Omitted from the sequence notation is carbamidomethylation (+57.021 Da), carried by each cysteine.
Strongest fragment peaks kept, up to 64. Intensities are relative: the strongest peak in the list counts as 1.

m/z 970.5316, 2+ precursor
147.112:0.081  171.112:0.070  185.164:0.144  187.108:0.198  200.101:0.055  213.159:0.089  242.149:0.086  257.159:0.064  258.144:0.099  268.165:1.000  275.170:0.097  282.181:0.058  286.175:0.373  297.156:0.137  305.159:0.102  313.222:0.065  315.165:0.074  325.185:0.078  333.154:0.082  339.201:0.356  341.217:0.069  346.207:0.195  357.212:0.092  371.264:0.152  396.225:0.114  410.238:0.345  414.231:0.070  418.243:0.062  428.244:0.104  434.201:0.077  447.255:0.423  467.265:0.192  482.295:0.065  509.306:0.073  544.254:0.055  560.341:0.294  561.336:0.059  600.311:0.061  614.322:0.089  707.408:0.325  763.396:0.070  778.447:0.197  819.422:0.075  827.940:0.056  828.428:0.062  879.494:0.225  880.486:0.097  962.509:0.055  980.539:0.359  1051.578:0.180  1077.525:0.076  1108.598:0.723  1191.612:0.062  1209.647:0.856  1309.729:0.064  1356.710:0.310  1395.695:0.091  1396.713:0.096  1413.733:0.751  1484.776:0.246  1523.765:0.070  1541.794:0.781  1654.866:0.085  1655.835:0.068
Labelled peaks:
147.11 → y1 +K
275.17 → y2 +Q
346.21 → y3 +A
447.26 → y4 +T
560.34 → y5 +L
707.41 → y6 +F
778.45 → y7 +A
879.49 → y8 +T
980.54 → y9 +T
1051.58 → y10 +A
1108.60 → y11 +G
1209.65 → y12 +T
1356.71 → y13 +F
1413.73 → y14 +G
1484.78 → y15 +A
1541.79 → y16 +G
1654.87 → y17 +I
827.94 → y17++
187.11 → b2 +VS
286.18 → b3 +V
257.16 → y2-H2O
258.14 → y2-NH3
1396.71 → y14-NH3
819.42 → y17-NH3++
268.17 → b3-H2O
509.31 → b6-H2O
171.11 → internal IG
185.16 → internal VI-CO
200.10 → internal AQ
213.16 → internal VI
242.15 → internal IGA
333.15 → internal GAGF
341.22 → internal VIGA
357.21 → internal SVIG
414.23 → internal LTAQ
Peptide candidates:
#1 VSVIGAGFTGATTAFLTAQK [high, 99%]
Elemental formula: C88H142N22O27
Error: +3.7 ppm
Bond coverage: 18 of 19
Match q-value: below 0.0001
Species: Bacillus atrophaeus
Measured neutral mass: 1939.049 Da
Stretches of unproven order: V1-S2

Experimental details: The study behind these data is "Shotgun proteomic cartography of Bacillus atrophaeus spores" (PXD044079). Origin (species): Bacillus atrophaeus ATCC 9372. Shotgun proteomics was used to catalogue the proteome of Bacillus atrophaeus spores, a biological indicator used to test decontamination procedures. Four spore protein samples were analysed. Recorded for this sample: strain: ATCC 9372; material: spores; extract: SDS-PAGE single band, trypsin digest. Digestion protease: trypsin. Mass spectrometer used: Q Exactive HF.